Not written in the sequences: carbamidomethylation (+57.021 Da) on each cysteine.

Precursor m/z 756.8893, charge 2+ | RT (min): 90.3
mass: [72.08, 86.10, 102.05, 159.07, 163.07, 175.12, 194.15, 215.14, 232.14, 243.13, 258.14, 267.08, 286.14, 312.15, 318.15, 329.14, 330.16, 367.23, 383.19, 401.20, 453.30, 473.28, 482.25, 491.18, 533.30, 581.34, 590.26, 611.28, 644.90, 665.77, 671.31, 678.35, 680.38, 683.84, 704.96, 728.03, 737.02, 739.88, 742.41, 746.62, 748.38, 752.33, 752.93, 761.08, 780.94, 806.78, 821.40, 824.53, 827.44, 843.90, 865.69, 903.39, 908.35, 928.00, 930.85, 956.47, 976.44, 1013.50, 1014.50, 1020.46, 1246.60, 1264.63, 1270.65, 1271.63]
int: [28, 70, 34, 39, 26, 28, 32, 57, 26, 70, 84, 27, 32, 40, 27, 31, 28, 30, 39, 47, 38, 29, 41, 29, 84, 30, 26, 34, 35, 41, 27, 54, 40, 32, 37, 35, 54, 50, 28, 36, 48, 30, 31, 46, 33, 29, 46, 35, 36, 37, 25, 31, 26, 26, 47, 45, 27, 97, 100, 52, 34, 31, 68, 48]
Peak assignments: y1 (175.12) | y2 (232.14) | y5 (533.30) | y6 (680.38) | y7 (827.44) | y8 (956.47) | y9 (1013.50) | y12 (1270.65) | b2 (243.13) | b3 (330.16) | b4 (401.20) | b3-18 (312.15) | b4-18 (383.19) | a2 (215.14) | p-17^2 (748.38) | int SAV (258.14) | immonium V (72.08) | immonium L/I (86.10) | y9 isotope (1014.50)
Peptide candidates: {"IESAVGEFFSTIGR": 0.99}
Intensity explained: 40%
Bonds covered: 10 of 13

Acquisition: organism=Morus alba. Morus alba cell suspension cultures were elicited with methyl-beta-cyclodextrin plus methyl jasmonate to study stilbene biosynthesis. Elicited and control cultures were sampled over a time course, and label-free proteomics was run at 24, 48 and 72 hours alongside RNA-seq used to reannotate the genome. Experimental condition: material: suspension culture cells; extract: total protein, phenol extraction, tryptic digest. Enzymatic digestion was performed using trypsin. MS/MS on 6550 iFunnel Q-TOF LC/MS, fragmentation by CID.